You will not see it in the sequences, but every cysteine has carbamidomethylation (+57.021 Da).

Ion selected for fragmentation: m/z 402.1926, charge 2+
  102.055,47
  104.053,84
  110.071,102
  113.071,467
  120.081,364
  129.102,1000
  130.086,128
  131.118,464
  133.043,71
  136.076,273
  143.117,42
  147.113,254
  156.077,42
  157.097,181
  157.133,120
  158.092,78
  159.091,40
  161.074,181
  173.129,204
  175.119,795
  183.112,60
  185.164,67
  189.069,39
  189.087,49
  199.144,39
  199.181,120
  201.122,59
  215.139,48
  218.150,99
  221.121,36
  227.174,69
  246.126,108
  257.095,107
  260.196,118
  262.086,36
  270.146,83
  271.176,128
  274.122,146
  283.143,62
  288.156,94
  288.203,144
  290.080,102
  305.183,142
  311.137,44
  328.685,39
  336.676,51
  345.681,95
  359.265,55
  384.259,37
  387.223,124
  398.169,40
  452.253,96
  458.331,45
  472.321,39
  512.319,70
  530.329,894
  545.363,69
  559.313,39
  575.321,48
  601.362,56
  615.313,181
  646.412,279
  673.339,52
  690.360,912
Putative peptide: GMYFSAK 98%
Modified residues: none
Elemental formula: C37H54N8O10S
Error: +2.8 ppm
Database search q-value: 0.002
Observed mass: 802.371 Da
Residues whose order the peaks leave open: G1-M2
Ions assigned: y_1-18 at 129.102, imm(F) at 120.081, imm(Y) at 136.076, y_1 at 147.113, a_2 at 161.074, y_5 at 615.313, y_3 at 305.183, y_1-17 at 130.086, y_2 at 218.150, y_4 at 452.253, y_3-17 at 288.156, imm(M) at 104.053, y_2-17 at 201.122, b_2 at 189.069

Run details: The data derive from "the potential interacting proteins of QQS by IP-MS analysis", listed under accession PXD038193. Derived from Arabidopsis thaliana. Sample details: material: anthers; time: flower stage 12-15; genotype: QQS overexpression (35S:QQS-Flag); extract: anti-FLAG immunoprecipitation. Enzyme: trypsin. How were the spectra acquired? On LTQ, using HCD.